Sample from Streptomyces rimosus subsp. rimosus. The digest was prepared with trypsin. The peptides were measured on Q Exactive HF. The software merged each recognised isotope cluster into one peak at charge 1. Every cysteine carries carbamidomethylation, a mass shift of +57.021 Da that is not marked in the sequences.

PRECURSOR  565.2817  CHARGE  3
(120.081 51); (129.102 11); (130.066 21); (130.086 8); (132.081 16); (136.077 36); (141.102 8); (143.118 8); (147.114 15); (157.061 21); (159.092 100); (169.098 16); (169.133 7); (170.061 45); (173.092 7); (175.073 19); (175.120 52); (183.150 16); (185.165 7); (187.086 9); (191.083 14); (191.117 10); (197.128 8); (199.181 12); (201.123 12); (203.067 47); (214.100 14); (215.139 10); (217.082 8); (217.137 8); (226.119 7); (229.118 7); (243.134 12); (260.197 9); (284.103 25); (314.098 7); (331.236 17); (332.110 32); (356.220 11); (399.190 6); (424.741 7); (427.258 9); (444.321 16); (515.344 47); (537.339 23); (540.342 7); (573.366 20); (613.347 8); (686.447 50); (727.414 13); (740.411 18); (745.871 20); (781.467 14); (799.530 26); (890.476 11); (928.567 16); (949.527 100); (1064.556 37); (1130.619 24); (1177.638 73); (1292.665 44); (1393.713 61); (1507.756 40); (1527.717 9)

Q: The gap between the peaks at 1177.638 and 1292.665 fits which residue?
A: The gap is 115.027, which matches aspartate (D), residue mass 115.027.

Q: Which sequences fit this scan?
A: WNTDLDTAFDALRR (confident, 99%)

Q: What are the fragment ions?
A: 120.081 = imm. F, 159.092 = imm. W, 173.092 = int(TA), 175.120 = y1, 201.123 = int(DL-CO), 217.082 = int(TD), 229.118 = int(DL), 284.103 = b2-NH3, 424.741 = y7++, 515.344 = y4, 613.347 = y5-NH3, 745.871 = y13-NH3++, 949.527 = y8, 1064.556 = y9, 1177.638 = y10, 1292.665 = y11, 1393.713 = y12, 1507.756 = y13

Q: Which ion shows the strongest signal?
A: The signal at m/z 949.527 is annotated y8: the last 8 residues (TAFDALRR), charge 1+.

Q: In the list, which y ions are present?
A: y1, y4, y7, y8, y9, y10, y11, y12 and y13.